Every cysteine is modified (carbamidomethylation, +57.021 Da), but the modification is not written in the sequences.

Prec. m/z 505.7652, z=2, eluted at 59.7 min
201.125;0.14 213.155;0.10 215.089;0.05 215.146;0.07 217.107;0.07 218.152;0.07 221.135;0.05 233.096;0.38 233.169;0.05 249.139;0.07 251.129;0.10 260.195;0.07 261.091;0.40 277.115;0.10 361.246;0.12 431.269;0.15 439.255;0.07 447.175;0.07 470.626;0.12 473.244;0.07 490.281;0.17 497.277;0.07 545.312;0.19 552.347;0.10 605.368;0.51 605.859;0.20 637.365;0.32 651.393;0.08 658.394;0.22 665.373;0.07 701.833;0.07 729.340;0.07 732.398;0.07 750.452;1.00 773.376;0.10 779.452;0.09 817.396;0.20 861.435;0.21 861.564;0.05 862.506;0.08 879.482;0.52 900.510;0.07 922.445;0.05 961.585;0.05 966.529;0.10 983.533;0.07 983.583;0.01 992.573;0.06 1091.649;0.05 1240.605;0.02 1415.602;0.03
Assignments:
260.195  y2 +LK
361.246  y3 +T
490.281  y4 +E
637.365  y5 +F
750.452  y6 +L
879.482  y7 +E
261.091  b2 +ME
233.096  a2
Match: MELFETLK
Est. probability: 99%
Mods: none
Mass error: +0.4 ppm
Explained intensity: 41%
Cleavages seen: 6 of 7
Measured neutral mass: 1009.516 Da
Residues the ladder does not order: L7-K8

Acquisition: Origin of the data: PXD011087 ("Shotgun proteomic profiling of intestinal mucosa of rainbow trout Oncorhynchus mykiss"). organism=Oncorhynchus mykiss. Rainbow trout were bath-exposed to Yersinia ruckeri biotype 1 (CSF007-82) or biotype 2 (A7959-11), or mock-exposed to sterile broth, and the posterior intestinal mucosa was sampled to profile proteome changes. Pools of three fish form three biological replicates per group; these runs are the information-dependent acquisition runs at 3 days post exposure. Conditions of this sample: material: posterior intestinal mucosa; treatment: Yersinia ruckeri biotype 2 (A7959-11) bath exposure; time: 3 days post exposure; extract: FASP tryptic digest. The protease used was trypsin. The mass spectrometer was TripleTOF 5600.